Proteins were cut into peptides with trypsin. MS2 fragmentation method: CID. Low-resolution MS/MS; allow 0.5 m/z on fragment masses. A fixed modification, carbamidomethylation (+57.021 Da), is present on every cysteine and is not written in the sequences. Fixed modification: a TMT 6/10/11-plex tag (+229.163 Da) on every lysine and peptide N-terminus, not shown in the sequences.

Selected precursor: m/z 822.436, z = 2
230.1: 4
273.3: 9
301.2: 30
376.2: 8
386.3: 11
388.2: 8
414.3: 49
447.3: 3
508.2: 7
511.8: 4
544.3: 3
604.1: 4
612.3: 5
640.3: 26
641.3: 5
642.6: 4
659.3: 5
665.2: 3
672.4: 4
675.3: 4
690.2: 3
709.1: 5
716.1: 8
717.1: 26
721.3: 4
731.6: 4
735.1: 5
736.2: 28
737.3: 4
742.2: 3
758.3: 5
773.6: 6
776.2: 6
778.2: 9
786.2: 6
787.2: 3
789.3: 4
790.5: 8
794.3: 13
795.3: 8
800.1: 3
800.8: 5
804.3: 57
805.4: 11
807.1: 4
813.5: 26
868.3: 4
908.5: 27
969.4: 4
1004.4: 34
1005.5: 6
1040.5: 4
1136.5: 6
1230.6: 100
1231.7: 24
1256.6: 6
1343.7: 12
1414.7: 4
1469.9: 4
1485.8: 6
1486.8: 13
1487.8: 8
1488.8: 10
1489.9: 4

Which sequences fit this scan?
ALPEPMTASEAAAR
Certainty: 99%

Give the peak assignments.
273.3 a1
301.2 b1
386.3 a2
388.2 y4
414.3 b2
640.3 b4
641.3 b4 isotope
672.4 y13^2
675.3 y7
758.3 y8-H2O
813.5 precursor-H2O^2
868.3 b6
969.4 b7
1004.4 y10
1005.5 y10 isotope
1040.5 b8
1230.6 y12
1231.7 y12 isotope
1256.6 b10
1343.7 y13
1469.9 b13

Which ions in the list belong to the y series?
y4, y7, y10, y12 and y13.

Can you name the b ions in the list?
b1, b2, b4, b6, b7, b8, b10 and b13.